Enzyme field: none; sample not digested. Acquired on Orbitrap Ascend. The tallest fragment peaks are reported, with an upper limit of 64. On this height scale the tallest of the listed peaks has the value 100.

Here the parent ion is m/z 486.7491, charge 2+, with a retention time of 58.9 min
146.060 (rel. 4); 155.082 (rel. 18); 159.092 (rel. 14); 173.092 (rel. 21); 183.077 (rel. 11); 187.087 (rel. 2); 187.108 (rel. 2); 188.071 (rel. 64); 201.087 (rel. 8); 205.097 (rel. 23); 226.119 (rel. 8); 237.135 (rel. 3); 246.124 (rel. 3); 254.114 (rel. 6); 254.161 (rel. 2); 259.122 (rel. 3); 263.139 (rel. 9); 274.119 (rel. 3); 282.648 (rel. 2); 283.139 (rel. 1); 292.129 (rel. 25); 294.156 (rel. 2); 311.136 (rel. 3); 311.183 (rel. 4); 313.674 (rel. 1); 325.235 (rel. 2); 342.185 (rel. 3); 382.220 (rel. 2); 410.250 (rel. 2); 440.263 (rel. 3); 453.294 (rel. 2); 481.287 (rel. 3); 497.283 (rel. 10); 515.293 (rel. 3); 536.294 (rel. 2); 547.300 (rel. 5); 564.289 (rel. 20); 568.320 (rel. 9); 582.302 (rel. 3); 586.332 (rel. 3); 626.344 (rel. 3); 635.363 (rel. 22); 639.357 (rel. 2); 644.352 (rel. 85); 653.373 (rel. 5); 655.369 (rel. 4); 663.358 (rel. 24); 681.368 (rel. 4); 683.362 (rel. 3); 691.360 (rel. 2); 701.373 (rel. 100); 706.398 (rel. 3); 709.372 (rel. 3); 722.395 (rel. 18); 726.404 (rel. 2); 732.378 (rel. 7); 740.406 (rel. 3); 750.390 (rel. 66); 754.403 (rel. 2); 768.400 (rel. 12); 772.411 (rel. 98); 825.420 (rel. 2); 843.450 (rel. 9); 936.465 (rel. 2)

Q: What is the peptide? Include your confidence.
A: EAAGPRVSW
Estimated probability: 99%

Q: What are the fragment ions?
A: 701.373 is y6+; 772.411 is y7+; 644.352 is y5+; 750.390 is b8-H2O+; 292.129 is y2+; 663.358 is b7-H2O+; 205.097 is y1+; 173.092 is a2+; 564.289 is b6-H2O+; 155.082 is internal-GP; 159.092 is immonium W; 768.400 is b8+; 183.077 is b2-H2O+; 843.450 is y8+; 201.087 is b2+; 226.119 is internal-AGP; 254.114 is b3-H2O+; 547.300 is y4+; 653.373 is a7+; 681.368 is b7+; 311.183 is internal-GPR; 683.362 is y6-H2O+; 626.344 is y5-H2O+; 311.136 is b4-H2O+; 440.263 is internal-PRVS; 274.119 is y2-H2O+; 740.406 is a8+; 342.185 is y6-H2O++; 582.302 is b6+; 410.250 is internal-GPRV; 382.220 is internal-AGPR; 187.108 is internal-VS; 282.648 is b6-H2O++; 754.403 is y7-H2O+; 254.161 is internal-PR; 187.087 is y1-H2O+; 283.139 is b6-NH3++; 313.674 is y5-H2O++

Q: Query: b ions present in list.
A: b2, b6, b7 and b8.

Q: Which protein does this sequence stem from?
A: Transmembrane channel-like protein 6 (TMC6, Q7Z403), residues 702 to 710.

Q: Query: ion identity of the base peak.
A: The ion y6+ accounts for m/z 701.373: the last 6 residues (GPRVSW), charge 1+.